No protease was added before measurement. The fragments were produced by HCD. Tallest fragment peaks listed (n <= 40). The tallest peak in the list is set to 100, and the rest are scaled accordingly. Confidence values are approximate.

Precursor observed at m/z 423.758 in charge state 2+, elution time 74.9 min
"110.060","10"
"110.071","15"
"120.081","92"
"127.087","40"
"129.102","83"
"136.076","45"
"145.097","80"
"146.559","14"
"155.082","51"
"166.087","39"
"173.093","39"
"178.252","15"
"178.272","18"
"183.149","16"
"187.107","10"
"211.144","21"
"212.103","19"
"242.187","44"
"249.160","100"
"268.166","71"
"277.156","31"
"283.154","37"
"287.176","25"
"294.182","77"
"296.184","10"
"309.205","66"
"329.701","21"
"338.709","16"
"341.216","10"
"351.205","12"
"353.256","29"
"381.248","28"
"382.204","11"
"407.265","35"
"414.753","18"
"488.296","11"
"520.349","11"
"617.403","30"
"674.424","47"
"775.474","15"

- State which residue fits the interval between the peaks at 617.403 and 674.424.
  The spacing comes out at 57.021. That corresponds to glycine (G), residue mass 57.021.

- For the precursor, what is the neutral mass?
  845.501 Da; that is (m/z − 1.00728) times 2.

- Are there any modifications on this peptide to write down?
  No, there is none to report.

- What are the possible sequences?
  1. ATGPLLKF (prob. 99%)

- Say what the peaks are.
  120.081 F immonium; 145.097 a2; 294.182 y2; 268.166 internal GPL; 309.205 y5(2+); 155.082 b2-H2O; 674.424 y6; 242.187 internal LK; 173.093 b2; 166.087 y1; 407.265 y3; 277.156 y2-NH3; 617.403 y5; 381.248 internal GPLL; 211.144 internal PL; 212.103 b3-H2O; 414.753 prec-H2O(2+); 183.149 internal PL-CO; 775.474 y7; 520.349 y4; 341.216 b7(2+)

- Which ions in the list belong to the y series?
  y1, y2, y3, y4, y5, y6 and y7.